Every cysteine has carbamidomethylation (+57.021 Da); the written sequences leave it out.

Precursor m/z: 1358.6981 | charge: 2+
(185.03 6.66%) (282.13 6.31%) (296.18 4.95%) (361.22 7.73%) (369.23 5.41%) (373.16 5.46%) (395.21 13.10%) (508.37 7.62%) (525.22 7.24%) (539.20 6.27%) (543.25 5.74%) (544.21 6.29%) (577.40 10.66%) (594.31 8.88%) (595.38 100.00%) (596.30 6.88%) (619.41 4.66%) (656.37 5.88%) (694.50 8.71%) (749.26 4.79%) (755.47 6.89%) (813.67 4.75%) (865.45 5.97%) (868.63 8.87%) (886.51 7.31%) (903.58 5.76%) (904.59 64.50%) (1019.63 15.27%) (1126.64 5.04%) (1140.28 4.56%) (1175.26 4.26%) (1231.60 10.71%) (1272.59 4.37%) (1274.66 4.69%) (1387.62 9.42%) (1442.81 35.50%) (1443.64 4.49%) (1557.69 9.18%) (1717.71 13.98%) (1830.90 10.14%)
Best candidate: VLLSICSLLCDPNPDDPLVPEIAR[Label:13C(6)15N(4)] (probable, 90%)
Modified residues: a heavy SILAC label on R24; Molecular formula: C112[13C]6H196N26[15N]4O38S2; Monoisotopic mass: 2715.3851 Da; Precursor error: -1.3 ppm; Intensity explained: 72%; Bonds covered: 10 of 23; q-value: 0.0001
Peak annotations:
369.23 → y3
395.21 → b4-H2O
508.37 → b5-H2O
577.40 → y5-H2O
595.38 → y5
596.30 → y5 isotope
694.50 → y6
755.47 → b7-H2O
868.63 → b8-H2O
904.59 → y8
1019.63 → y9
1231.60 → y11
1274.66 → b11
1442.81 → y13
1443.64 → y13 isotope
1557.69 → y14
1717.71 → y15
1830.90 → y16

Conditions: The biological source of the sample is Homo sapiens. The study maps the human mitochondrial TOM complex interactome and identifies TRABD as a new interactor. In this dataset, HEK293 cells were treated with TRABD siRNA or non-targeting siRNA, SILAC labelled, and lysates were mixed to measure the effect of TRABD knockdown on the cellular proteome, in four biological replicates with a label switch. Conditions of this sample: strain: HEK293 Flp-In T-REx; material: whole cell lysate; medium: SILAC DMEM high glucose with 10% dialyzed FBS; time: 72 h after siRNA transfection; silac mix: TRABD siRNA versus non-targeting siRNA. Peptides were generated by digestion with trypsin. Mass spectrometer: Orbitrap Ascend. Fragmentation method: HCD. MS2 resolution: low (0.5 m/z tolerance).